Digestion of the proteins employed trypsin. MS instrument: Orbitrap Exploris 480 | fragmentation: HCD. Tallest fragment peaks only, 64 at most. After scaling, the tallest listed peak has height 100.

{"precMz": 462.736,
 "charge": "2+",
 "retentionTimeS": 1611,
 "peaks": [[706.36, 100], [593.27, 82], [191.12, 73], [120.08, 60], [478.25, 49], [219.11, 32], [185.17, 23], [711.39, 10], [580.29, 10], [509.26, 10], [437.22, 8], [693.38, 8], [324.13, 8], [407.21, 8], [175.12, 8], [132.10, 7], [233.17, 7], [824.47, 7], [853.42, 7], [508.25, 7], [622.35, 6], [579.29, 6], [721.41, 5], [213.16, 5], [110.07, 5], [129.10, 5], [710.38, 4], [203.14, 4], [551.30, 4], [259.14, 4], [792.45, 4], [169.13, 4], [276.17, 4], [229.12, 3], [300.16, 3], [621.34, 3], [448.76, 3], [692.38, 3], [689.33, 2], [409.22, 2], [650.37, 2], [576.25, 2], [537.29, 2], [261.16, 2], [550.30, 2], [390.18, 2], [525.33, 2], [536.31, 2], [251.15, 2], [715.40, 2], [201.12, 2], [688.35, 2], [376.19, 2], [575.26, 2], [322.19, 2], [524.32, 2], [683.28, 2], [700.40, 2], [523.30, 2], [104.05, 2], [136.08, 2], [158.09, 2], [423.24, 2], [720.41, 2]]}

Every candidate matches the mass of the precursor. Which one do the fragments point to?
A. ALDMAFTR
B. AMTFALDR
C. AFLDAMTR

C, peptide AFLDAMTR. How many b and y ions does each candidate match? 5 for A, 3 for B and 8 for C.

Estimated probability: 99%
Fragment matches: 175.12 -> y1, 276.17 -> y2, 407.21 -> y3, 478.25 -> y4, 593.27 -> y5, 706.36 -> y6, 853.42 -> y7, 219.11 -> b2, 158.09 -> y1-NH3, 259.14 -> y2-NH3, 390.18 -> y3-NH3, 575.26 -> y5-H2O, 576.25 -> y5-NH3, 688.35 -> y6-H2O, 689.33 -> y6-NH3, 191.12 -> a2, 201.12 -> int(LD-CO), 229.12 -> int(LD), 233.17 -> int(FL-CO), 261.16 -> int(FL), 300.16 -> int(LDA), 376.19 -> int(FLD), 104.05 -> imm M, 120.08 -> imm F